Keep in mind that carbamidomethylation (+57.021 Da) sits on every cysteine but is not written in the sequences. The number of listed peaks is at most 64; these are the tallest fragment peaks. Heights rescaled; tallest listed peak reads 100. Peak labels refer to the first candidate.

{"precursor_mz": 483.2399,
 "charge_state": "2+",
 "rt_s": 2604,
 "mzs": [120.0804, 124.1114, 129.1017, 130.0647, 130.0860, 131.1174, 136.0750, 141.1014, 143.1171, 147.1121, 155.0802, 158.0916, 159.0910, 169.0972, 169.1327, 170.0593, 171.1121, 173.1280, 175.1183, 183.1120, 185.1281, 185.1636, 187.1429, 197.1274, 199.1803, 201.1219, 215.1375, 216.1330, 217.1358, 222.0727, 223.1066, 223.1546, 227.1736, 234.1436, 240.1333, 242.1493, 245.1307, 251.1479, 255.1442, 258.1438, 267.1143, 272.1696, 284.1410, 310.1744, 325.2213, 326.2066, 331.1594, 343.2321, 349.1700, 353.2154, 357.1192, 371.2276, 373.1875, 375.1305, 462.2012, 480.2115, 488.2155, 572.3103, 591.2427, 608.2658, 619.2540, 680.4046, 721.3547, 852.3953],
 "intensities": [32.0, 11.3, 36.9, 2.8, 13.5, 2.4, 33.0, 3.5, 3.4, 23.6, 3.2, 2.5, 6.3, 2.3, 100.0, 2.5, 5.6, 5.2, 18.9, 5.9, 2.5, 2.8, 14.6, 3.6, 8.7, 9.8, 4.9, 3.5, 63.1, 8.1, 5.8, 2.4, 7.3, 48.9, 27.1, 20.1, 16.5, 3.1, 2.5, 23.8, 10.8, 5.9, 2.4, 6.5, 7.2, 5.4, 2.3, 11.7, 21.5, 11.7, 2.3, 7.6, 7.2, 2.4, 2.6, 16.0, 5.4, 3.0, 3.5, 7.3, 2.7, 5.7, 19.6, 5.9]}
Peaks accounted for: y1 +K (147.1121), y2 +S (234.1436), y3 +N[+0.9840] (349.1700), y4 +M (480.2115), y5 +Q (608.2658), y6 +L (721.3547), y7 +M (852.3953), b2 +LM (245.1307), y1-H2O (129.1017), y1-NH3 (130.0860), y2-H2O (216.1330), y3-H2O (331.1594), y4-H2O (462.2012), y5-NH3 (591.2427), a2 (217.1358), int(MLQ) (373.1875), int(QMN[+0.9840]) (375.1305), int(LQMN[+0.9840]) (488.2155)
Suggested sequence: LMLQMN[+0.9840]SK (confidence 99%)
Modifications: deamidation on N6 | Formula: C40H72N10O13S2 | Precursor mass error: -7.2 ppm | Matched intensity: 39% | Bond coverage: 7 of 7 | Protein: M-phase phosphoprotein 6 (Mphosph6, Q9D1Q1) | Protein positions: 87-94 | Species: Mus musculus

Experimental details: organism=Mus musculus. Recorded for this sample: material: male germ cells; fraction: fraction 3. Digestion was done with trypsin. Fragment spectra were generated by HCD and measured on Q Exactive HF.